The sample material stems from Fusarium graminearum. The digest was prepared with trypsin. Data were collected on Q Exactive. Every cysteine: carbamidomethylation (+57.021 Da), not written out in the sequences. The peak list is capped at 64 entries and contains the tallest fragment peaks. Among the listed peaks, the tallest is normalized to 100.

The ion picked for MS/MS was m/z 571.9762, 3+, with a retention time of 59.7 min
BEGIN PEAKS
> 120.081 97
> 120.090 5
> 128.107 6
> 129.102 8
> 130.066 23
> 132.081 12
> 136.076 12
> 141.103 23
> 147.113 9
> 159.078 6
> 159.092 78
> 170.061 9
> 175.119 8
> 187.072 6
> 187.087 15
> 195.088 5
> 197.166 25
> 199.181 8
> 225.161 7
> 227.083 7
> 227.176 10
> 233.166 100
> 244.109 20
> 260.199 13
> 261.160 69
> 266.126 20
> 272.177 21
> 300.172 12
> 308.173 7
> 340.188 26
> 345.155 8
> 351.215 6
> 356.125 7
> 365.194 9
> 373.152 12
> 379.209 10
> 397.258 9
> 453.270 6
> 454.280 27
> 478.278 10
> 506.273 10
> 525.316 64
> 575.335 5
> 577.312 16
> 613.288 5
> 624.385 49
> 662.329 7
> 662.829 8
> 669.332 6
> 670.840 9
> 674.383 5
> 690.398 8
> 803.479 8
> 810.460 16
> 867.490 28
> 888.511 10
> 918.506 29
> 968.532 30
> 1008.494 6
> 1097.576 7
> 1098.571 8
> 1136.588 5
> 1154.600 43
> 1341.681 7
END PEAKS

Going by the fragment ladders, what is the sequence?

Precursor at m/z 571.9762 and 3+, hence neutral mass 1712.907 Da.

y ladder from the C-terminus, baseline water + proton = 19.018:
y1 147.113: +128.095 = K
y2 260.199: +113.086 = L/I
y3 397.258: +137.059 = H
y4 454.280: +57.022 = G
y5 525.316: +71.036 = A
y6 624.385: +99.069 = V
y7 810.460: +186.075 = W
y8 867.490: +57.030 = G
y9 968.532: +101.042 = T
y10 1097.576: +129.044 = E
y11 1154.600: +57.024 = G
What remains between the final y ion and the whole peptide (MH+)? 559.31 = a gap (residues unknown)

That gives (559.31 Da)GETGWVAGHLK; these steps do not settle the rest. Read L as L or I.

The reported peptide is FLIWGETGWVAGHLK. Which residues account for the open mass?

The gap of 559.31 is FLIW, calculated 559.316.
Total: 1712.904 Da calculated, 1712.907 Da from the precursor.

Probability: 99%
Identified fragments:
* 147.11 = y1
* 260.20 = y2
* 397.26 = y3
* 454.28 = y4
* 525.32 = y5
* 624.39 = y6
* 810.46 = y7
* 867.49 = y8
* 968.53 = y9
* 1097.58 = y10
* 1154.60 = y11
* 670.84 = y12^2
* 261.16 = b2
* 129.10 = y1-H2O
* 1136.59 = y11-H2O
* 662.33 = y12-NH3^2
* 233.17 = a2
* 159.08 = int(TG)
* 187.07 = int(GE)
* 195.09 = int(GH)
* 199.18 = int(LI-CO)
* 227.18 = int(LI)
* 244.11 = int(WG)
* 266.13 = int(AGH)
* 272.18 = int(IW-CO)
* 300.17 = int(IW)
* 308.17 = int(GHL)
* 345.16 = int(TGW)
* 365.19 = int(VAGH)
* 373.15 = int(WGE)
* 379.21 = int(AGHL)
* 120.08 = imm. F
* 159.09 = imm. W
* 662.83 = y12-NH3^2+i
* 1098.57 = y10+i